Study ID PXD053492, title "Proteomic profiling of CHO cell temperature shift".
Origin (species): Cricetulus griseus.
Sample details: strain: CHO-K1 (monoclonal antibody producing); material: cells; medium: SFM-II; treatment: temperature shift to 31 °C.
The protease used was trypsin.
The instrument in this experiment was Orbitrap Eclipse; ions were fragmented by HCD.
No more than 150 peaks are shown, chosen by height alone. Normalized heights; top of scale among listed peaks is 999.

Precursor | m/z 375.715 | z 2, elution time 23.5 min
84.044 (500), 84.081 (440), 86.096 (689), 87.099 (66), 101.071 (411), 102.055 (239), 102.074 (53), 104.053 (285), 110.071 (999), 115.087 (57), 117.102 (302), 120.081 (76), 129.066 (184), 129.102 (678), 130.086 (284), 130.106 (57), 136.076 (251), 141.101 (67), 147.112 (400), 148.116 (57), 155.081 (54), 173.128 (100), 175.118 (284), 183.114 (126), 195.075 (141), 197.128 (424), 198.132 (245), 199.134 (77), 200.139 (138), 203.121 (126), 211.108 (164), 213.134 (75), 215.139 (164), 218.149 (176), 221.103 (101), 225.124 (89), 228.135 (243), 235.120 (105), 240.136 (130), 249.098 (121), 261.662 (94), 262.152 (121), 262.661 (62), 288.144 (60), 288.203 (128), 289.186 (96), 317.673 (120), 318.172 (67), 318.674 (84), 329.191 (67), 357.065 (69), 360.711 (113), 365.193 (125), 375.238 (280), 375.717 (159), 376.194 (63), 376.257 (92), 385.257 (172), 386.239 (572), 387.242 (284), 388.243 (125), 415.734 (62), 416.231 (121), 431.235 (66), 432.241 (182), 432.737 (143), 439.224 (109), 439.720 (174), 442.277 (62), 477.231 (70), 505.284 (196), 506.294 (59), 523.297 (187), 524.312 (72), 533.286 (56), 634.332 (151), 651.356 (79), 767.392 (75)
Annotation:
  84.04 immonium Q-NH3
  84.08 immonium K-NH3
  101.07 immonium Q
  102.07 immonium Q iso1
  110.07 immonium H
  129.10 y_1-H2O
  130.09 y_1-NH3
  130.11 y_1-H2O iso1
  147.11 y_1
  148.12 y_1 iso1
  200.14 a_2
  211.11 b_2-NH3
  218.15 y_2
  228.14 b_2
  262.15 y_5++
  289.19 y_3
  365.19 b_3
  375.72 parent++
  386.24 y_4
  387.24 y_4 iso1
  388.24 y_4 iso2
  505.28 a_5
  523.30 y_5
  533.29 b_5
  634.33 y_6-NH3
  651.36 y_6
ID: VQHPAAK
Confidence: near certain
Modifications: none; Chemical formula: C33H55N11O9; Calculated monoisotopic mass: 749.4184 Da; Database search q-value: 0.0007